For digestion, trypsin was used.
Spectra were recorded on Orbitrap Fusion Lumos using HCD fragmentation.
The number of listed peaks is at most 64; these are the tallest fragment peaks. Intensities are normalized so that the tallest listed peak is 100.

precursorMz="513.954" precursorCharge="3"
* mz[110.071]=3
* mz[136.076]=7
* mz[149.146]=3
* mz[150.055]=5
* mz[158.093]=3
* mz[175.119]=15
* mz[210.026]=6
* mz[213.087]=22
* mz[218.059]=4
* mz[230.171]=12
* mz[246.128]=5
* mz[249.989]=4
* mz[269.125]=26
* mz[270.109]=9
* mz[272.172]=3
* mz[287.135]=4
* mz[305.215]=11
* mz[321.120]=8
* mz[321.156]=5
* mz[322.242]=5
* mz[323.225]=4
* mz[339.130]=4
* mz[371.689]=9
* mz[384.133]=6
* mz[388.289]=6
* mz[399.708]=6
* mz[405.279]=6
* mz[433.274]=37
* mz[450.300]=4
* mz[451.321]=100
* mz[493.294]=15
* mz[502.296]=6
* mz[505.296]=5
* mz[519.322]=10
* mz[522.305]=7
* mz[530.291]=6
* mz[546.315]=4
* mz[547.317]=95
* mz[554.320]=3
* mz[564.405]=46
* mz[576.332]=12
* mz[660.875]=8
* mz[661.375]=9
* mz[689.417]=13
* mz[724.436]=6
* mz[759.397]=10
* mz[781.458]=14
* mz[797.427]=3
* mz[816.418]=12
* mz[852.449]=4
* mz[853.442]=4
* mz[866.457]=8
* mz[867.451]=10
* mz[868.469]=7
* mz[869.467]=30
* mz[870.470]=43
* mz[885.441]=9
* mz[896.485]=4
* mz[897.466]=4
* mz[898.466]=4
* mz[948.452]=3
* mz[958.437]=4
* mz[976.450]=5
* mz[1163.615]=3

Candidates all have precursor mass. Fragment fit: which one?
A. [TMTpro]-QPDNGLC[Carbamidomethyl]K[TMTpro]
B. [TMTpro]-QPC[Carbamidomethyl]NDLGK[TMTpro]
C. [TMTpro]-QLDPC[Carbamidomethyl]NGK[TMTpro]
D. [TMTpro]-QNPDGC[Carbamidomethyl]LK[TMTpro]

D

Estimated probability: 0.99
Assigned peaks:
ion	m/z
internal PD	213.087
internal GC[Carbamidomethyl]	218.059
internal PDG	270.109
cleaved tag	305.215
a1	405.279
b1	433.274
y1	451.321
a2	519.322
b2-NH3	530.291
b2	547.317
y2	564.405
y3	724.436
b4	759.397
y4	781.458
b5	816.418
y5	896.485
a6	948.452
b6-H2O	958.437
b6	976.450